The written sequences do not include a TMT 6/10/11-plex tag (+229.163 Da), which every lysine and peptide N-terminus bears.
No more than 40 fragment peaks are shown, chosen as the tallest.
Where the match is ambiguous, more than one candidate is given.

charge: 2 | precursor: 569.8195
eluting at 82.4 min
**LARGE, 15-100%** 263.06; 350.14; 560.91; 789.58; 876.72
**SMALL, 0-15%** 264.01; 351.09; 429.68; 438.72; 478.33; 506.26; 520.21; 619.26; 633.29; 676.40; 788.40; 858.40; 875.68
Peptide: EFLGLSPF
Certainty: 0.99
PTMs: only the fixed ones | Precursor error: -2.5 ppm | Explained intensity: 60% | Backbone bonds with an ion: 5 of 7 | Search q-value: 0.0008 | Species: Homo sapiens | Neutral mass: 1137.624 Da | Peptide ends: one end was not made by the enzyme | Residues the ladder does not order: E1-F2, P7-F8
Peak identities:
ion	m/z
y2	263.06
y3	350.14
b2	506.26
b3	619.26
b4	676.40
b5	789.58
a2	478.33
prec-H2O^2	560.91
y3+i	351.09

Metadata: Source organism: Homo sapiens. Digested with trypsin. Instrument used: LTQ Orbitrap. Fragmentation used: CID. Low-resolution MS/MS; allow 0.5 m/z on fragment masses.